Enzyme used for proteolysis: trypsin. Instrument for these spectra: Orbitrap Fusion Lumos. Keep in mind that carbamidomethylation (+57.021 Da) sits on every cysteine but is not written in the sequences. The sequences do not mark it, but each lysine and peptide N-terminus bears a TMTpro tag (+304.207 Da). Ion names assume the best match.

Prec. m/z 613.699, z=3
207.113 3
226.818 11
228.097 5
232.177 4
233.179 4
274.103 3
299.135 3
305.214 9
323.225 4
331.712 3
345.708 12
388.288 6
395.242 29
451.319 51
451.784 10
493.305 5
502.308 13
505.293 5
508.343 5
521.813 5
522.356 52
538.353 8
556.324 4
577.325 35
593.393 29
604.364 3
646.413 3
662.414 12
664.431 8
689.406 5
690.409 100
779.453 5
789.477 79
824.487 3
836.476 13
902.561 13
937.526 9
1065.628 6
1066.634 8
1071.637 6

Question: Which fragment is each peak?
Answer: 451.319 -> y1, 522.356 -> y2, 593.393 -> y3, 664.431 -> y4, 779.453 -> y5, 836.476 -> y6, 937.526 -> y7, 577.325 -> b4, 690.409 -> b5, 789.477 -> b6, 902.561 -> b7, 662.414 -> a5, 274.103 -> TGS[Formyl] internal, 305.214 -> whole tag

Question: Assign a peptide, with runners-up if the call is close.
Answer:
1) SAGGIVLTGS[Formyl]AAAK (90%)